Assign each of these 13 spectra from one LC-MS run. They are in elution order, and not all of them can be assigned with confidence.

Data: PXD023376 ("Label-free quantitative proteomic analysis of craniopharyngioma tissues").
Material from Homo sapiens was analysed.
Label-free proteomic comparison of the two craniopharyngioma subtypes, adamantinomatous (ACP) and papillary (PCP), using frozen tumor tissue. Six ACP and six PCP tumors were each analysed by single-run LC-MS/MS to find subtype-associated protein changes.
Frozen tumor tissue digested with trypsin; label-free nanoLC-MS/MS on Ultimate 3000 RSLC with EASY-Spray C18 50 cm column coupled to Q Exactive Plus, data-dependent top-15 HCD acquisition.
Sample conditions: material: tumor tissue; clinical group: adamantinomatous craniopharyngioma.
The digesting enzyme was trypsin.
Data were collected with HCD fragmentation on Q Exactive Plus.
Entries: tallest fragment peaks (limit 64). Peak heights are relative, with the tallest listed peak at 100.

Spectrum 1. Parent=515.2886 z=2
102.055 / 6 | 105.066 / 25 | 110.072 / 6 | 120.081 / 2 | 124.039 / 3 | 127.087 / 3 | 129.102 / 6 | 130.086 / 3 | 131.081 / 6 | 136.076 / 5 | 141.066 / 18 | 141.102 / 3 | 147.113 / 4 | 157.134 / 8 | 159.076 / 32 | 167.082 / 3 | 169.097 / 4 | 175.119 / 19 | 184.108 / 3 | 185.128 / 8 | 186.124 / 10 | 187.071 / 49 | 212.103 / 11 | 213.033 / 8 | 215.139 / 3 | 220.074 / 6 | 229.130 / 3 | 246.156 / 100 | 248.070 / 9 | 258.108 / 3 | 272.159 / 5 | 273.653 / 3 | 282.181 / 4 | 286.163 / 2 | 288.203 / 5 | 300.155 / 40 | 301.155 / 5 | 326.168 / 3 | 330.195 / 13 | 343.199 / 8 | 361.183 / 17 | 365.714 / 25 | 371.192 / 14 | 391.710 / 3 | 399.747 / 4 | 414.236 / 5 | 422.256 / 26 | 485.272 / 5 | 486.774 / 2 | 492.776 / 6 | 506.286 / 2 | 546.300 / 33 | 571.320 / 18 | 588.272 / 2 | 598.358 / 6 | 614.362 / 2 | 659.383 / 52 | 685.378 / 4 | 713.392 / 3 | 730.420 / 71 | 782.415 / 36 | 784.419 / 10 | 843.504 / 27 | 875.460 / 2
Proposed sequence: GELALK[Carbamidomethyl]DAR (moderate, 75%)
Observed mass: 1028.563 Da
Labelled peaks: {"y(1)": 175.119, "y(2)": 246.156, "y(3)": 361.183, "y(4)": 546.300, "y(4)(2+)": 273.653, "y(5)": 659.383, "y(5)(2+)": 330.195, "y(6)": 730.420, "y(6)(2+)": 365.714, "y(7)": 843.504, "y(7)(2+)": 422.256, "y(8)(2+)": 486.774, "b(2)": 187.071, "b(3)": 300.155, "b(4)": 371.192, "b(7)": 784.419, "y(2)-17": 229.130, "y(6)-17": 713.392, "a(2)": 159.076, "a(3)": 272.159, "a(4)": 343.199, "precursor-18(2+)": 506.286, "int. LA-28": 157.134, "int. LA": 185.128, "int. LK[Carbamidomethyl]D": 414.236, "int. ALK[Carbamidomethyl]D": 485.272, "E immonium": 102.055}

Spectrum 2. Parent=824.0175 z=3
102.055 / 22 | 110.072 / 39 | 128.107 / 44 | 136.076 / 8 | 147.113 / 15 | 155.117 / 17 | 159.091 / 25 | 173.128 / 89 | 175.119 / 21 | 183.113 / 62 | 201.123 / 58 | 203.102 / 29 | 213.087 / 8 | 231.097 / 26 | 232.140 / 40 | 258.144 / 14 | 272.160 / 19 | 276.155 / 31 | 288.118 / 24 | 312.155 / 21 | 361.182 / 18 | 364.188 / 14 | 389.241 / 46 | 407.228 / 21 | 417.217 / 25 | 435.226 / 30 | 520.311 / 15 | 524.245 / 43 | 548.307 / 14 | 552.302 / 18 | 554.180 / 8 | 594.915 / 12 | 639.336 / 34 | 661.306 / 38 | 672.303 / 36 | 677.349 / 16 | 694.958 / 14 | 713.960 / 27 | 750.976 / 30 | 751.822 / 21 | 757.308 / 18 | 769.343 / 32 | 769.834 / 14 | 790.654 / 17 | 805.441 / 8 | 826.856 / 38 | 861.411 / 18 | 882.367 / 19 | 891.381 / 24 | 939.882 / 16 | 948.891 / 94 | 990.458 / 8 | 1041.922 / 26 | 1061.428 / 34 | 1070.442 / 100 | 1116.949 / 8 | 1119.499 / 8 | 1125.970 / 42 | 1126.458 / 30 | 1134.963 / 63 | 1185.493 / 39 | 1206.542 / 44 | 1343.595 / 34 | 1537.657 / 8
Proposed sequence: VTEGWDEDGHHSEESLHYEGR as its M+1 isotope (very strong, 99%)
Elemental formula: C104H145N31O40 | Bond coverage: 18 of 20 | Observed mass: 2469.031 Da (M+1 peak)
Labelled peaks: {"y(1)": 175.119, "y(2)": 232.140, "y(3)": 361.182, "y(4)": 524.245, "y(5)": 661.306, "y(7)": 861.411, "y(8)": 990.458, "y(9)": 1119.499, "y(10)": 1206.542, "y(11)": 1343.595, "y(11)(2+)": 672.303, "y(13)": 1537.657, "y(13)(2+)": 769.343, "y(14)(2+)": 826.856, "y(15)(2+)": 891.381, "y(16)(2+)": 948.891, "y(17)(2+)": 1041.922, "y(18)(2+)": 1070.442, "y(18)(3+)": 713.960, "y(19)(2+)": 1134.963, "y(20)(2+)": 1185.493, "b(2)": 201.123, "b(10)": 1126.458, "y(15)-18(2+)": 882.367, "y(16)-18(2+)": 939.882, "y(18)-18(2+)": 1061.428, "y(19)-18(2+)": 1125.970, "b(2)-18": 183.113, "b(3)-18": 312.155, "a(2)": 173.128, "int. TE-28": 203.102, "int. TE-18": 213.087, "int. TE": 231.097, "int. TEG": 288.118, "E immonium": 102.055, "H immonium": 110.072, "Y immonium": 136.076, "W immonium": 159.091}

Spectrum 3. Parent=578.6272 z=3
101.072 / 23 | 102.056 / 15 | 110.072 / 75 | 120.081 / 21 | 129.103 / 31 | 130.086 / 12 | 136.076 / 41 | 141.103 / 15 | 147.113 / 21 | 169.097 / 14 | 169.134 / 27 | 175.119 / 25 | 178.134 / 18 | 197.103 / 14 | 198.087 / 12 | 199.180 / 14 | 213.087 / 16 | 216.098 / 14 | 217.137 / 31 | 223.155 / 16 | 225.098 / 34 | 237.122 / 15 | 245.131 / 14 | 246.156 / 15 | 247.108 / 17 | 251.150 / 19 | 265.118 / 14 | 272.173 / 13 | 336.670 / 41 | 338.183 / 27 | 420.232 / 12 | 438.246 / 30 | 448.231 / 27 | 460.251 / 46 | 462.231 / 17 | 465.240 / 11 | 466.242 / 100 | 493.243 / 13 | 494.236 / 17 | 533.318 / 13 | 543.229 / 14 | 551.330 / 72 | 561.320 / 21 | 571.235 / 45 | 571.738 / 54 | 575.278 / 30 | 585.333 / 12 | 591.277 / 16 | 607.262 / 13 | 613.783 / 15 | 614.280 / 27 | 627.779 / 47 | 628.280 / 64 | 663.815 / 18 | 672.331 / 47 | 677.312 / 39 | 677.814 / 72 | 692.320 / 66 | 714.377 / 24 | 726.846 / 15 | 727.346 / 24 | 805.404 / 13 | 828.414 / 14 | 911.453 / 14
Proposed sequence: LRDSLENTLTESEAR (strong, 90%)
Elemental formula: C70H120N22O29 | Bond coverage: 9 of 14 | Observed mass: 1732.860 Da | Cleavage: one end was not made by the enzyme
Labelled peaks: {"y(1)": 175.119, "y(2)": 246.156, "y(4)": 462.231, "y(5)": 591.277, "y(6)": 692.320, "y(7)": 805.404, "y(10)(2+)": 575.278, "b(5)": 585.333, "b(6)": 714.377, "b(7)": 828.414, "b(8)(2+)": 465.240, "b(8)-18": 911.453, "E immonium": 102.056}

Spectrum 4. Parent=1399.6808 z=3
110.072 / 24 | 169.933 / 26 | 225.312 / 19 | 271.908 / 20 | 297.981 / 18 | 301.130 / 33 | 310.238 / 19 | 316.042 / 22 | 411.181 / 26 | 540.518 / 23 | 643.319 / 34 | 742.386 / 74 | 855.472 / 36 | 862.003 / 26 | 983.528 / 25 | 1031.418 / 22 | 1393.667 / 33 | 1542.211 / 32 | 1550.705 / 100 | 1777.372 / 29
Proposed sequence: HYQTLVIQLPGYPQHQTVTTTEITHHGTC[Carbamidomethyl]QDVNHNK as its M+1 isotope (weak, 60%)
Observed mass: 4196.021 Da (M+1 peak)
Labelled peaks: {"y(27)(2+)": 1550.705, "y(31)(2+)": 1777.372, "b(2)": 301.130, "b(5)": 643.319, "b(6)": 742.386, "b(7)": 855.472, "b(8)": 983.528, "y(27)-17(2+)": 1542.211, "b(3)-18": 411.181, "precursor-17(3+)": 1393.667, "H immonium": 110.072}

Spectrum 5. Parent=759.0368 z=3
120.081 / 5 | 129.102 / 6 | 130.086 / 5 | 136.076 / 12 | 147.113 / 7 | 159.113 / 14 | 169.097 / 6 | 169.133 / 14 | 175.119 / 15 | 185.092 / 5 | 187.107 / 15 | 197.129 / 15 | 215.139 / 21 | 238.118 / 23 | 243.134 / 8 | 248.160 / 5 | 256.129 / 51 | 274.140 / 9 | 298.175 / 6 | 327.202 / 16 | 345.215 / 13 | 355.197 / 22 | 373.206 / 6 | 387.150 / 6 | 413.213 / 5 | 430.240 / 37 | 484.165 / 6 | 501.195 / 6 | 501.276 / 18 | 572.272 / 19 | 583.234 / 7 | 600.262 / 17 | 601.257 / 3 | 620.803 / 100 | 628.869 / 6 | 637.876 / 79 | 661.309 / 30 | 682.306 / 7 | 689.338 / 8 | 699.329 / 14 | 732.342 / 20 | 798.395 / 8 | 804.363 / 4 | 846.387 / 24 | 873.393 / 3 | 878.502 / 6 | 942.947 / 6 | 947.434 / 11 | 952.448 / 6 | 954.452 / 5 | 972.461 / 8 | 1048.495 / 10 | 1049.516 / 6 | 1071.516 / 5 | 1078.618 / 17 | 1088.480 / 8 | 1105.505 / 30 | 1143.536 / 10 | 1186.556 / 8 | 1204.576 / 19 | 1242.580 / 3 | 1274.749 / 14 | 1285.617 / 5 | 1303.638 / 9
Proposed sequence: VSSVPSNSN[Deamidated]VVVGTTNAC[Carbamidomethyl]APSAR (weak, 55%); VSSVPSN[Deamidated]SNVVVGTTNAC[Carbamidomethyl]APSAR (weak, 40%)
These differ only in where the modification sits.
Observed mass: 2274.089 Da
Labelled peaks for the leading candidate: {"y(1)": 175.119, "y(4)": 430.240, "y(5)": 501.276, "y(6)": 661.309, "y(7)": 732.342, "y(8)": 846.387, "y(9)": 947.434, "y(11)": 1105.505, "y(12)": 1204.576, "y(13)": 1303.638, "b(2)": 187.107, "b(3)": 274.140, "b(4)": 373.206, "b(9)": 873.393, "b(10)": 972.461, "y(4)-17": 413.213, "y(11)-17": 1088.480, "y(12)-18": 1186.556, "y(13)-18": 1285.617, "y(19)-18(2+)": 942.947, "b(2)-18": 169.097, "b(3)-18": 256.129, "b(4)-18": 355.197, "b(10)-18": 954.452, "a(2)": 159.113, "a(4)": 345.215, "int. VP-28": 169.133, "int. PS": 185.092, "int. VP": 197.129, "int. PSNSN[Deamidated]": 501.195, "int. PSNSN[Deamidated]V": 600.262}

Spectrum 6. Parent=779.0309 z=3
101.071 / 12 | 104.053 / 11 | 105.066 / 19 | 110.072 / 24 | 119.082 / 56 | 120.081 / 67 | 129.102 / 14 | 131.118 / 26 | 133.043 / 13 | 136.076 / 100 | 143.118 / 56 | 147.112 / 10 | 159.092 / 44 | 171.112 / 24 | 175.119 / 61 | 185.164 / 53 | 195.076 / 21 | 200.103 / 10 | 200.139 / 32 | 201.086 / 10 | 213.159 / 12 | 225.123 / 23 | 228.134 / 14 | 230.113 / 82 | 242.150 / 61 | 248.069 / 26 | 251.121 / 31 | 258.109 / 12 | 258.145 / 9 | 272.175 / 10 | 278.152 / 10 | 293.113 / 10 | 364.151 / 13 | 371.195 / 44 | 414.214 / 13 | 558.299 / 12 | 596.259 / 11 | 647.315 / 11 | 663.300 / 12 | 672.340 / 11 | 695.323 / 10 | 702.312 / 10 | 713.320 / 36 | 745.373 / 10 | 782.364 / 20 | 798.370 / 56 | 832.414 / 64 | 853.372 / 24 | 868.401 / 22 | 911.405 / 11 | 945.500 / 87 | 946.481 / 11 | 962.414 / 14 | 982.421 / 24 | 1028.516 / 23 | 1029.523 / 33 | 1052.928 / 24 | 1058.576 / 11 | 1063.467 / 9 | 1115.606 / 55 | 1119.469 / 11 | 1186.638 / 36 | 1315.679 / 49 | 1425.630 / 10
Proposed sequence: GISC[Carbamidomethyl]YRGLTGGFGSHSVC[Carbamidomethyl]GGFR as its M+3 isotope (strong, 90%)
Elemental formula: C99H150N32O30S2 | Bond coverage: 9 of 21 | Observed mass: 2334.071 Da (M+3 peak)
Labelled peaks: {"y(1)": 175.119, "y(5)": 596.259, "y(6)": 695.323, "y(7)": 782.364, "y(10)": 1063.467, "y(14)": 1425.630, "y(14)(2+)": 713.320, "y(16)(2+)": 798.370, "b(2)": 171.112, "b(3)": 258.145, "a(2)": 143.118, "H immonium": 110.072, "F immonium": 120.081, "C(cam) immonium": 133.043, "Y immonium": 136.076}

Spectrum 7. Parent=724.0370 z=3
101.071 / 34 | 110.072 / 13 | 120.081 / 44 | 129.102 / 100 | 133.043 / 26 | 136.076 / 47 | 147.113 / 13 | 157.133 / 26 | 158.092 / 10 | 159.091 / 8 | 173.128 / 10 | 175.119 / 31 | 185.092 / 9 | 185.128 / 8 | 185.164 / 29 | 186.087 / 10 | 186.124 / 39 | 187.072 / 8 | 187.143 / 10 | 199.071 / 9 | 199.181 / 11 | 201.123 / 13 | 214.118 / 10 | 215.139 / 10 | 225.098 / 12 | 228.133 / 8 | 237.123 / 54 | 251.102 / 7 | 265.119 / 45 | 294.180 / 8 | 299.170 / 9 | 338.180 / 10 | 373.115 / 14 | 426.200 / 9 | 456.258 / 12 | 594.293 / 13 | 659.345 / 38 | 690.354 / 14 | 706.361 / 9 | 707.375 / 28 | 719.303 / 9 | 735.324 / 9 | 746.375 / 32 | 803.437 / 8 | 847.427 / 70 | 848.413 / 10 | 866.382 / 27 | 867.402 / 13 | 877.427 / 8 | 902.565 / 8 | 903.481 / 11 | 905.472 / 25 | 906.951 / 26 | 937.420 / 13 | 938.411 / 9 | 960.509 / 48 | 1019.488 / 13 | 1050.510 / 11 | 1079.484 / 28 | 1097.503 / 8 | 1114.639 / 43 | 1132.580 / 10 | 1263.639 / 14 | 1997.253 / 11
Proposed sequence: SHIQQIC[Carbamidomethyl]ETILTSGENLAR (very strong, 99%)
Elemental formula: C90H152N28O32S | Bond coverage: 11 of 18 | Observed mass: 2169.089 Da | Cleavage: one end was not made by the enzyme
Labelled peaks: {"y(1)": 175.119, "y(6)": 659.345, "y(7)": 746.375, "y(8)": 847.427, "y(9)": 960.509, "b(2)": 225.098, "b(3)": 338.180, "b(5)": 594.293, "b(6)": 707.375, "b(7)": 867.402, "b(9)": 1097.503, "y(1)-17": 158.092, "y(4)-17": 456.258, "b(6)-17": 690.354, "b(9)-18": 1079.484, "int. NLA": 299.170, "Q immonium": 101.071, "H immonium": 110.072, "C(cam) immonium": 133.043}

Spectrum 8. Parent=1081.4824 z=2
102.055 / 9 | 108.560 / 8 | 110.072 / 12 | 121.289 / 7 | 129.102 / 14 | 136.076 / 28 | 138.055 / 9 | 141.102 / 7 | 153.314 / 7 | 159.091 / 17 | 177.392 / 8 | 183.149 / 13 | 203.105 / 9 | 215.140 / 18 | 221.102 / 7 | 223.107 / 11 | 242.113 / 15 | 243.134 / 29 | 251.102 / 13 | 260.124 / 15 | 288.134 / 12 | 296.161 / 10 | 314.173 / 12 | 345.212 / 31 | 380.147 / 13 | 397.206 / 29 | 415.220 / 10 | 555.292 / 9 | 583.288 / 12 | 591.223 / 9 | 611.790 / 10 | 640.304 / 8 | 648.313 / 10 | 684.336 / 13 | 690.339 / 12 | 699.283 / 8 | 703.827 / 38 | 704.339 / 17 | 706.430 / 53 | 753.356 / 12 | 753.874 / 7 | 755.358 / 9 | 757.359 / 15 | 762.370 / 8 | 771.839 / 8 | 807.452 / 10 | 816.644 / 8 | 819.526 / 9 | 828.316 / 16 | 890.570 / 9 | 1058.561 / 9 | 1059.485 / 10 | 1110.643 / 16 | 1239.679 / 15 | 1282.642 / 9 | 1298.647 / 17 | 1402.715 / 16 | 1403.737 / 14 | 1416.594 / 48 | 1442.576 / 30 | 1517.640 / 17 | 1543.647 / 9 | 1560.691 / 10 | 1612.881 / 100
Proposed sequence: ELATWTPTEFREC[Carbamidomethyl]DYN[Deamidated]K as its M+1 isotope (moderate, 75%)
Observed mass: 2160.950 Da (M+1 peak)
Labelled peaks: {"y(12)": 1560.691, "b(2)": 243.134, "b(3)": 314.173, "b(4)": 415.220, "y(1)-18": 129.102, "y(11)-17": 1442.576, "y(12)-17": 1543.647, "y(12)-18(2+)": 771.839, "b(3)-18": 296.161, "b(4)-18": 397.206, "b(5)-18": 583.288, "b(6)-18": 684.336, "a(1)": 102.055, "a(2)": 215.140, "Y immonium": 136.076, "W immonium": 159.091}

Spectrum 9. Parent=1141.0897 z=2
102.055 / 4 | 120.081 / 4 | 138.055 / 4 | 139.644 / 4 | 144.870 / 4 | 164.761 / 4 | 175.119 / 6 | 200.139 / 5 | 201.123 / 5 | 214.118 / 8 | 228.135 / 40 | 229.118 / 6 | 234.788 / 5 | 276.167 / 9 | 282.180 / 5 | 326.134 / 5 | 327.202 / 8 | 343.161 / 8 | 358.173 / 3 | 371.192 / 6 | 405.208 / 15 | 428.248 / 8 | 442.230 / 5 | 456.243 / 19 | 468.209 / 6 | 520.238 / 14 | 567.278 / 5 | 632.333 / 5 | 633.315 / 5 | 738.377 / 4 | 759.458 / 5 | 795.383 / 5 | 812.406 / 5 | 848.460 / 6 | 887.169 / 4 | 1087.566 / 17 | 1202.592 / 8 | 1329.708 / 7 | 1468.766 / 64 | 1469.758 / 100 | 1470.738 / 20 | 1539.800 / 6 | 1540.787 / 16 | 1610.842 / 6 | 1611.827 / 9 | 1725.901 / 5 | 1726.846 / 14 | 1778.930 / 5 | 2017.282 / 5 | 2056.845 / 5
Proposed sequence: LNVEVDAAPAVDLNQVLN[Deamidated]ETR (very strong, 98%)
Elemental formula: C97H161N27O36 | Bond coverage: 14 of 20 | Observed mass: 2280.165 Da
Labelled peaks: {"y(1)": 175.119, "y(2)": 276.167, "y(3)": 405.208, "y(4)": 520.238, "y(5)": 633.315, "y(9)": 1087.566, "y(10)": 1202.592, "y(13)": 1469.758, "y(14)": 1540.787, "y(15)": 1611.827, "y(16)": 1726.846, "b(2)": 228.135, "b(3)": 327.202, "b(4)": 456.243, "b(8)": 812.406, "b(8)-17": 795.383, "a(2)": 200.139, "a(4)": 428.248, "int. VE-28": 201.123, "int. NV": 214.118, "int. VE": 229.118, "int. NVE": 343.161, "int. NVEV": 442.230, "E immonium": 102.055}

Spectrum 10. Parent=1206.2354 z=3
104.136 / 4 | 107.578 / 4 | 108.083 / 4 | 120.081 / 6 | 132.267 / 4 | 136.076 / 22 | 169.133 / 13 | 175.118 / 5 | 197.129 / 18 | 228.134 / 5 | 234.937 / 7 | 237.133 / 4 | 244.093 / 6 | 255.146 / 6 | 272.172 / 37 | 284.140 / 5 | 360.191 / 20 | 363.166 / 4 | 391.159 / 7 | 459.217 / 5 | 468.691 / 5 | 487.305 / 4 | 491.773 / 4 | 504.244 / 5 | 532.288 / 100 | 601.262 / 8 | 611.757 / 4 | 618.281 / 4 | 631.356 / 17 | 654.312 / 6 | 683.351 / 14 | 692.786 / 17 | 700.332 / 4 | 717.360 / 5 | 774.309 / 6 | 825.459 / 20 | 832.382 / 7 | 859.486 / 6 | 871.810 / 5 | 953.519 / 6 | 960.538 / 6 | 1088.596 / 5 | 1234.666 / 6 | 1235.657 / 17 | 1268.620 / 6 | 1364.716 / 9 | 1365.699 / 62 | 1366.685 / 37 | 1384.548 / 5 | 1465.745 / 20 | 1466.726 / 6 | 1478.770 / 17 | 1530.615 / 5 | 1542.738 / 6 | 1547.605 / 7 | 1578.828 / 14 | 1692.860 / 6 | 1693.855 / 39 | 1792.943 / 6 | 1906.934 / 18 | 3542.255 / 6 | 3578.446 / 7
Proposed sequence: MPQEQGQM[Oxidation]FQYYPVYMVLPWEQPQQTVPR as its M+2 isotope (weak, 50%); MP[Oxidation]QEQGQMFQYYPVYMVLPWEQPQQTVPR as its M+2 isotope (very weak, 20%); M[Oxidation]PQEQGQMFQYYPVYMVLPWEQPQQTVPR as its M+2 isotope (very weak, 20%)
These differ only in where the modification sits.
Observed mass: 3615.684 Da (M+2 peak)
Labelled peaks for the leading candidate: {"y(1)": 175.118, "y(2)": 272.172, "y(7)": 825.459, "y(8)": 953.519, "y(10)": 1268.620, "y(11)": 1365.699, "y(11)(2+)": 683.351, "y(12)": 1478.770, "b(11)": 1384.548, "b(12)": 1547.605, "y(2)-17": 255.146, "y(4)-17(2+)": 228.134, "b(12)-17": 1530.615, "int. YPV": 360.191, "F immonium": 120.081, "Y immonium": 136.076}

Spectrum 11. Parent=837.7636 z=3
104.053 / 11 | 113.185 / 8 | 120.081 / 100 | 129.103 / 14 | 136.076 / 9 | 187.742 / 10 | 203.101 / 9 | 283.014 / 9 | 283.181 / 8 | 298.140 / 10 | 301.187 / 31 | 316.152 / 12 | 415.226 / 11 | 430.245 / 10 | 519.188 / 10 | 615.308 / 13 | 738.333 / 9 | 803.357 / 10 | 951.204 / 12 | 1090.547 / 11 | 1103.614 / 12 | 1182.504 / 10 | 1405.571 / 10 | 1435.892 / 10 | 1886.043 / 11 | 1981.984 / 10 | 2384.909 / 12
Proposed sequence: TDVVNLFPATFLTTEMIAENPGK as its M+3 isotope (weak, 60%)
Observed mass: 2510.269 Da (M+3 peak)
Labelled peaks: {"y(3)": 301.187, "y(6)": 615.308, "b(3)": 316.152, "b(4)": 415.226, "y(1)-18": 129.103, "b(3)-18": 298.140, "int. TT": 203.101, "M immonium": 104.053, "F immonium": 120.081}

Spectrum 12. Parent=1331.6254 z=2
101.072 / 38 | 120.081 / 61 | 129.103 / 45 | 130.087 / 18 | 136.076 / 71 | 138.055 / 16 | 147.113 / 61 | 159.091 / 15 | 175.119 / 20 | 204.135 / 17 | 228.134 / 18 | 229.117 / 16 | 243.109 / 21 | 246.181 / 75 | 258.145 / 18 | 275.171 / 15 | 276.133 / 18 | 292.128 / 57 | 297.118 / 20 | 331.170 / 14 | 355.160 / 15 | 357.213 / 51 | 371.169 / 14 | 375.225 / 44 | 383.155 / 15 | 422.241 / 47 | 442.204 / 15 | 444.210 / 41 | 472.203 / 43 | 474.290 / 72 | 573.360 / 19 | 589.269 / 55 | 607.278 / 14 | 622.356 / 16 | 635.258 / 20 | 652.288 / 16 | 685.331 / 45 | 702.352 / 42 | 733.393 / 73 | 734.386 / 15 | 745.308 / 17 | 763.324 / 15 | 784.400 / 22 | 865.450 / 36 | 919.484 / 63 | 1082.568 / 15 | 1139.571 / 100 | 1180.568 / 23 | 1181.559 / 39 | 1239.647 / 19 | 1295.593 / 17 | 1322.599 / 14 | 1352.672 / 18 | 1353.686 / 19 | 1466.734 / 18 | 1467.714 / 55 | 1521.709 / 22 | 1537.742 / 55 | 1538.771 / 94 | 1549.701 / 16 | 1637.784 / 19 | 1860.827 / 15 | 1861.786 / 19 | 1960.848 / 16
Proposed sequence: ADDGLYQC[Carbamidomethyl]TVANNVGYSVC[Carbamidomethyl]VVEVK as its M+2 isotope (strong, 85%); ADDGLYQC[Carbamidomethyl]TVAN[Deamidated]NVGYSVC[Carbamidomethyl]VVEVK as its M+1 isotope (very weak, 10%)
The 1 Da shift has two readings: isotope or deamidation.
Elemental formula: C113H178N30O40S2 | Bond coverage: 15 of 23 | Observed mass: 2661.236 Da (M+2 peak)
Labelled peaks for the leading candidate: {"y(1)": 147.113, "y(2)": 246.181, "y(3)": 375.225, "y(4)": 474.290, "y(5)": 573.360, "y(6)": 733.393, "y(8)": 919.484, "y(9)": 1082.568, "y(10)": 1139.571, "y(12)": 1352.672, "y(13)": 1466.734, "y(14)": 1537.742, "b(5)": 472.203, "b(6)": 635.258, "b(7)": 763.324, "y(1)-18": 129.103, "y(1)-17": 130.087, "y(3)-18": 357.213, "b(7)-18": 745.308, "a(5)": 444.210, "int. VE": 229.117, "int. YQ": 292.128, "Q immonium": 101.072, "Y immonium": 136.076, "y(12) iso1": 1353.686}

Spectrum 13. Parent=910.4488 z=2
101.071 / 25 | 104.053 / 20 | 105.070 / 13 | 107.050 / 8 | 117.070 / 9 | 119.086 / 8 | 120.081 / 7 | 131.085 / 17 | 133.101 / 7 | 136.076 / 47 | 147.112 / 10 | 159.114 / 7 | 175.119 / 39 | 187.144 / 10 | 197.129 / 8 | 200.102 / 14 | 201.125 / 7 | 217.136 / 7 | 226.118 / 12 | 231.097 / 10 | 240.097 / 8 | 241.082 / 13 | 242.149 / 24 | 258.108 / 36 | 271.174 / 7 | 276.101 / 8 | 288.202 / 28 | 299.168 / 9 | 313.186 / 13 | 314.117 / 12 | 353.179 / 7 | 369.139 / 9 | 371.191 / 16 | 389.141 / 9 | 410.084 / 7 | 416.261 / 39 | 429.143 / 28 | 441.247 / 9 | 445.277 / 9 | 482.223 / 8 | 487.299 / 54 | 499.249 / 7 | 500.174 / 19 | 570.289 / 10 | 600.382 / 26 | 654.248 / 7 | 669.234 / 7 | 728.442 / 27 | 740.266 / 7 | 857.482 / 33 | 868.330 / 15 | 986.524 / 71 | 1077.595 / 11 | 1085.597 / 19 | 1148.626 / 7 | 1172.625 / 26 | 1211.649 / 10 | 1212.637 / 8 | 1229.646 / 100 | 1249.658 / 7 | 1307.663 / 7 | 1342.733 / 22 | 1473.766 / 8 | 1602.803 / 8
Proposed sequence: C[Pyro-carbamidomethyl]AVDAATAYENILNAIK (weak, 40%)
Observed mass: 1818.883 Da
Labelled peaks: {"y(1)": 147.112, "y(4)": 445.277, "y(9)": 1077.595, "y(10)": 1148.626, "b(3)": 314.117, "b(4)": 429.143, "b(5)": 500.174, "b(7)-18": 654.248, "Y immonium": 136.076}